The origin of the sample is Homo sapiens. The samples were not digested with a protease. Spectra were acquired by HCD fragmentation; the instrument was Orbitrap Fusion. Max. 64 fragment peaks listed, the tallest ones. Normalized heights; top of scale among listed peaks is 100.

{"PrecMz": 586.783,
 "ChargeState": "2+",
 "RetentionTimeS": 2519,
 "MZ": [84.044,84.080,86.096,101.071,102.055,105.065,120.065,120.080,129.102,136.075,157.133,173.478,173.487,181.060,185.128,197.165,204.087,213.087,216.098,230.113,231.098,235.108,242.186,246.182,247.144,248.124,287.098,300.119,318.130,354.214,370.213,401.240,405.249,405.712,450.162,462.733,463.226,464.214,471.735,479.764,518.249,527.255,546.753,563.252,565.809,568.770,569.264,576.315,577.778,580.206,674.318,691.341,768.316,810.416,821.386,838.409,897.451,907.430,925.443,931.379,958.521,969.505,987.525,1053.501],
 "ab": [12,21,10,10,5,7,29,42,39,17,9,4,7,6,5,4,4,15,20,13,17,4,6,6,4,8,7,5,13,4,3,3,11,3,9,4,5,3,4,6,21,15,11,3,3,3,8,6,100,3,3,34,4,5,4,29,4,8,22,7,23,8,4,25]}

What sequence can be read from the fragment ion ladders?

With m/z 586.783 and charge 2+, the precursor has a neutral mass of 1171.551 Da.

Here is the y series, read from the C-terminus and starting from water plus a proton (19.018):
y1 120.065: +101.047 = T
y2 248.124: +128.059 = Q
y? 768.316: +520.192 = an open gap
y? 931.379: +163.063 = Y
Mass difference, last y ion to MH+: 241.18 = a gap that fits K + L/I (order open)

b ladder (N-terminus first), start = proton (1.007):
b2 242.186: +241.179 = a gap that fits K + L/I (order open)
b3 405.249: +163.063 = Y
b5 576.315: +171.066 = a gap that fits G + N (order open)
b6 691.341: +115.026 = D
b7 838.409: +147.068 = F
b8 925.443: +87.034 = S
b9 1053.501: +128.058 = Q
From the end of the b ladder to the whole peptide (MH+, less water): 101.05 = T

That gives [gap 241.179]Y[gap 171.066]DFSQT; these steps do not settle the rest.

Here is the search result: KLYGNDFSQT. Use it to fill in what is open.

241.179 Da is KL, whose residues add up to 241.179.
171.066 Da is GN, whose residues add up to 171.064.
The whole peptide comes to 1171.551 Da, against 1171.551 measured.

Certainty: firm
Assigned peaks: Q-NH3 immonium at 84.04, K-NH3 immonium at 84.08, L/I immonium at 86.10, Q immonium at 101.07, y1-H2O at 102.06, y1 at 120.07, F immonium at 120.08, Y immonium at 136.08, internal-SQ at 216.10, y2-H2O at 230.11, y2-NH3 at 231.10, internal-FS at 235.11, b2 at 242.19, y2 at 248.12, internal-GND at 287.10, y3-NH3 at 318.13, b3 at 405.25, internal-YGND at 450.16, b8 2+ at 463.23, y4-H2O at 464.21, b9-H2O 2+ at 518.25, b9 2+ at 527.26, b5 at 576.32, prec-H2O 2+ at 577.78, b6-NH3 at 674.32, b6 at 691.34, y7 at 768.32, a7 at 810.42, b7-NH3 at 821.39, b7 at 838.41, a8 at 897.45, b8-H2O at 907.43, b8 at 925.44, y8 at 931.38, b9 at 1053.50